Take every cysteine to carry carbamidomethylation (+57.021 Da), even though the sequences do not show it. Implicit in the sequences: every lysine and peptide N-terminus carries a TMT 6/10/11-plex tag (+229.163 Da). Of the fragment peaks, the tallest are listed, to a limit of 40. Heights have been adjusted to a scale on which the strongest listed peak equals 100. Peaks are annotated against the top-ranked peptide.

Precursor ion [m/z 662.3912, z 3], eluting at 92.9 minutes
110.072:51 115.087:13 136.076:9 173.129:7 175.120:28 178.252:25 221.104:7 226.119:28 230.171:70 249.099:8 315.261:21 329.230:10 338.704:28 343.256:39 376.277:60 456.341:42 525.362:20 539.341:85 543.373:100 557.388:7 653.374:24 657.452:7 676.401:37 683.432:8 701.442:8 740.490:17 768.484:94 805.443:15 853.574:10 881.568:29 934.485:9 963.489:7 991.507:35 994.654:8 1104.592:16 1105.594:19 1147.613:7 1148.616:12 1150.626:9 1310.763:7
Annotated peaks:
376.28	y1
539.34	y2
676.40	y3
338.70	y3^2
805.44	y4
934.49	y5
991.51	y6
1104.59	y7
343.26	b1
456.34	b2
543.37	b3
768.48	b5
881.57	b6
994.65	b7
525.36	b3-H2O
315.26	a1
740.49	a5
853.57	a6
226.12	internal-PQ
110.07	immonium H
136.08	immonium Y
230.17	intact tag
1105.59	y7 13C
Peptide: ILSPQILGEEHYK
Assignment confidence: low, 50%
Competing matches: ILSPQIIGEEHYK, low, 50%

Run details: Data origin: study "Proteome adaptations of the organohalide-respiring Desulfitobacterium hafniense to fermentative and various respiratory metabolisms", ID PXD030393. Material from Desulfitobacterium hafniense DCB-2 was analysed. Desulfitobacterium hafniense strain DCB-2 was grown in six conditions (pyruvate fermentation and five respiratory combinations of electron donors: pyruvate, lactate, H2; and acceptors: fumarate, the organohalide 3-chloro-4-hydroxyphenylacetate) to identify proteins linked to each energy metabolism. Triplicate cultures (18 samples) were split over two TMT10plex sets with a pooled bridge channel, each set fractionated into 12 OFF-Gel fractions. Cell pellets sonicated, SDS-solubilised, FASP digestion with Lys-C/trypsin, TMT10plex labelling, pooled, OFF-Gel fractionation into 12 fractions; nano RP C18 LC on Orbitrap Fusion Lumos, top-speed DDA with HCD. Conditions of this sample: strain: DCB-2; material: cells; extract: OFF-Gel peptide fraction; fraction: 04. For digestion, trypsin was used. Fragmentation by HCD; spectra measured on Orbitrap Fusion Lumos.